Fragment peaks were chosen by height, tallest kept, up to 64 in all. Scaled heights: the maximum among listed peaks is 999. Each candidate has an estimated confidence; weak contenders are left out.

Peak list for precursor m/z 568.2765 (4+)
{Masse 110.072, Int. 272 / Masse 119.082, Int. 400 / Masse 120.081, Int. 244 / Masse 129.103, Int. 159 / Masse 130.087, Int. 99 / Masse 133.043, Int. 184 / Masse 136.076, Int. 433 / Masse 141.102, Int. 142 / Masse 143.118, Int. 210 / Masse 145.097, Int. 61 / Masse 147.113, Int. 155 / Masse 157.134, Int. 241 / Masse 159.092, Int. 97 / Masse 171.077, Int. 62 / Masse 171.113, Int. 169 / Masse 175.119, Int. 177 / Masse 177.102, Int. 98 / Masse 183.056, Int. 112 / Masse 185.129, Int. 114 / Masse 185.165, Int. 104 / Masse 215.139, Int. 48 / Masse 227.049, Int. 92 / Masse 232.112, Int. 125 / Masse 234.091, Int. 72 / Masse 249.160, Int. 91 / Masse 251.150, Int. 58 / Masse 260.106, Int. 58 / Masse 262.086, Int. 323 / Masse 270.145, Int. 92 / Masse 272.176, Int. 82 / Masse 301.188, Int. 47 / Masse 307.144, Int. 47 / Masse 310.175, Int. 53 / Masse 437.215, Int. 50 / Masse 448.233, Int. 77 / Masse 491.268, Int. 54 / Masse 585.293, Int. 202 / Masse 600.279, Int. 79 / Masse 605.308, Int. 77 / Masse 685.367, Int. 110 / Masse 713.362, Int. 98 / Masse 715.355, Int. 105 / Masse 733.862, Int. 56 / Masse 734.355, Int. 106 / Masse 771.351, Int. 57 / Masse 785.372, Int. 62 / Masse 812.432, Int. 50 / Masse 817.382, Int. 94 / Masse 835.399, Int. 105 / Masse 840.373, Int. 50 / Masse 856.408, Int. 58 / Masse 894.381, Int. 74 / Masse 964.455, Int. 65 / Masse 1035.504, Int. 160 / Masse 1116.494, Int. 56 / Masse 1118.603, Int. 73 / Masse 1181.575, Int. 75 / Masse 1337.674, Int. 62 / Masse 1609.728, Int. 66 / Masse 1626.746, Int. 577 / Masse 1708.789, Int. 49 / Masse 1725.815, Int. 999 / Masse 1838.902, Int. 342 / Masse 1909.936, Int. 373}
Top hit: TC(cam)VAIVC(cam)ERPEVAAEHLC(cam)R
Posterior probability: 0.99
PTMs: carbamidomethylation on C2, carbamidomethylation on C7 and carbamidomethylation on C18 | Monoisotopic mass: 2269.0766 Da | Matched intensity: 56% | Bond coverage: 13 of 18 | Measured neutral mass: 2269.077 Da
Peak identities:
- 110.072: immonium H
- 133.043: immonium C(cam)
- 143.118: int. VA-CO
- 157.134: int. AI-CO
- 171.113: int. VA
- 175.119: y1
- 185.129: int. AI
- 232.112: int. C(cam)V-CO
- 234.091: a2
- 251.150: int. HL
- 260.106: int. C(cam)V
- 262.086: b2
- 448.233: y3
- 585.293: y4
- 733.862: y12^2
- 734.355: b13-H2O^2
- 785.372: y6
- 856.408: y7
- 1181.575: y10
- 1337.674: y11
- 1609.728: y13-NH3
- 1626.746: y13
- 1708.789: y14-NH3
- 1725.815: y14
- 1838.902: y15
- 1909.936: y16

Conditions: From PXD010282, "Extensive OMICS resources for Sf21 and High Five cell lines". Species in the dataset: Spodoptera frugiperda and Trichoplusia ni. The peptides come from proteins digested with trypsin. Note that fragments of known charge are reported as if singly charged.